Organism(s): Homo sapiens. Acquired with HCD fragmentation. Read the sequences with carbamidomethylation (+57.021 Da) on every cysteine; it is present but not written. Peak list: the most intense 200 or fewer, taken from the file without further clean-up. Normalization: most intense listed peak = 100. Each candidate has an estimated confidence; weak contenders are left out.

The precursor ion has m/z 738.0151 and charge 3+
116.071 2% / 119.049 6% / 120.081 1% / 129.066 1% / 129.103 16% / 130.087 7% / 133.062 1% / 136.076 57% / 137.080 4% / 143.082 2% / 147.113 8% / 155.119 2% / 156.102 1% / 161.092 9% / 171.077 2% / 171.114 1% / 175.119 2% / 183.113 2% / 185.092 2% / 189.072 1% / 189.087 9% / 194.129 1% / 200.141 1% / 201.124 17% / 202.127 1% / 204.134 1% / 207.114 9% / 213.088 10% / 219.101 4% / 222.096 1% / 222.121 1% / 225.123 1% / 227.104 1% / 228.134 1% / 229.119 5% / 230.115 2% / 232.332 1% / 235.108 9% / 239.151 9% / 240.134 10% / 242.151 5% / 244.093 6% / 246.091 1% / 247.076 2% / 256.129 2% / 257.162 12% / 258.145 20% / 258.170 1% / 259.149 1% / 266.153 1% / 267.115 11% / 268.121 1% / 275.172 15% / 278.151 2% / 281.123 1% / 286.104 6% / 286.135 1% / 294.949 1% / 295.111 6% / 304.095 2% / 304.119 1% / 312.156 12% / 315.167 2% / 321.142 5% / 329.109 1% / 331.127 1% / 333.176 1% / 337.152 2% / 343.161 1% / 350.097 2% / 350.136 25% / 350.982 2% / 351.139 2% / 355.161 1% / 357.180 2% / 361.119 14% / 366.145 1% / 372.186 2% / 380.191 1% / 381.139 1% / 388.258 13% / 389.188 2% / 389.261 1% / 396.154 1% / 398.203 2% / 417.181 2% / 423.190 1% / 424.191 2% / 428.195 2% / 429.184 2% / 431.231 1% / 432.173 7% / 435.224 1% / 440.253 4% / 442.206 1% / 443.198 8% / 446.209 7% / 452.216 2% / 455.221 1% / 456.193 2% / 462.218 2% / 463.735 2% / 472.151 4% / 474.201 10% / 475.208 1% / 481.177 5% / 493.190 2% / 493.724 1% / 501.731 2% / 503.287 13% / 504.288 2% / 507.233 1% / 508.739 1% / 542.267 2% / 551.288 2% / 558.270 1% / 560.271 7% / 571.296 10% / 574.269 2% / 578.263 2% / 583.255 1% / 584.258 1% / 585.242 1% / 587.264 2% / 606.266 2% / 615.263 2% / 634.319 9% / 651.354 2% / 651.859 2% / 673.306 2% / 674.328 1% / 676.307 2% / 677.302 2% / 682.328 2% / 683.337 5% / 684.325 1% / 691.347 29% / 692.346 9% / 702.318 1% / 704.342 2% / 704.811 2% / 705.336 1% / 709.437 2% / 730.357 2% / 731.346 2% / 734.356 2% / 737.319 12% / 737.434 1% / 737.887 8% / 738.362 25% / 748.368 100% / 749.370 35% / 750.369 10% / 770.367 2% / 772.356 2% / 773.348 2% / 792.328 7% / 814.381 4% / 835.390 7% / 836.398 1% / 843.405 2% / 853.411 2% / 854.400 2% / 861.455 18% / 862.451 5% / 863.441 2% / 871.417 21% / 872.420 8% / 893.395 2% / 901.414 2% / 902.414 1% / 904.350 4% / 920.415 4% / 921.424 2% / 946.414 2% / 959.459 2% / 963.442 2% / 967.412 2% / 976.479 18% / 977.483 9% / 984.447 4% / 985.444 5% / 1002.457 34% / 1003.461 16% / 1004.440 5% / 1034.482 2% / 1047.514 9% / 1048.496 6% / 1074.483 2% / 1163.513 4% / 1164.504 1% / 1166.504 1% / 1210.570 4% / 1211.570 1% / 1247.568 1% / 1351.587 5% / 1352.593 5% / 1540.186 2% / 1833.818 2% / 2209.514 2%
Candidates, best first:
1. TSDQKPDVMYADIGGMDIQK (prob. 99%)
Modifications: none | Elemental formula: C93H150N24O34S2 | Theoretical neutral mass: 2211.0188 Da | Backbone bonds with an ion: 17 of 19 | Measured neutral mass: 2211.023 Da
Fragment ions:
  147.11 y(1)
  275.17 y(2)
  388.26 y(3)
  503.29 y(4)
  634.32 y(5)
  691.35 y(6)
  748.37 y(7)
  861.46 y(8)
  431.23 y(8)^2+
  976.48 y(9)
  1047.51 y(10)
  1210.57 y(11)
  189.09 b(2)
  304.12 b(3)
  432.17 b(4)
  560.27 b(5)
  772.36 b(7)
  871.42 b(8)
  1002.46 b(9)
  501.73 b(9)^2+
  1351.59 b(12)
  129.10 y(1)-18
  130.09 y(1)-17
  257.16 y(2)-18
  258.15 y(2)-17
  674.33 y(6)-17
  730.36 y(7)-18
  731.35 y(7)-17
  959.46 y(9)-17
  171.08 b(2)-18
  286.10 b(3)-18
  853.41 b(8)-18
  854.40 b(8)-17
  984.45 b(9)-18
  985.44 b(9)-17
  161.09 a(2)
  171.11 int IG
  185.09 int PD-28
  189.07 int GM
  201.12 int DI-28
  207.11 int YA-28
  213.09 int PD
  228.13 int IGG
  229.12 int DI
  235.11 int YA
  242.15 int IQ
  244.09 int DQ
  246.09 int GGM
  247.08 int MD
  267.12 int MY-28
  295.11 int MY
  304.10 int GMD
  312.16 int PDV
  331.13 int SDQ
  343.16 int DIGG
  350.14 int YAD
  357.18 int DIQ
  361.12 int GGMD
  372.19 int DQK
  417.18 int GMDI
  440.25 int KPDV
  443.20 int PDVM
  481.18 int MYAD
  677.30 int PDVMYA
  136.08 immonium Y
  137.08 immonium Y isotope
  202.13 int DI-28 isotope
  259.15 y(2)-17 isotope
  268.12 int MY-28 isotope
  351.14 int YAD isotope
  389.26 y(3) isotope
  504.29 y(4) isotope
  692.35 y(6) isotope
  749.37 y(7) isotope
  750.37 y(7) 2nd isotope
  862.45 y(8) isotope
  872.42 b(8) isotope
  977.48 y(9) isotope
  1003.46 b(9) isotope
  1211.57 y(11) isotope
  1352.59 b(12) isotope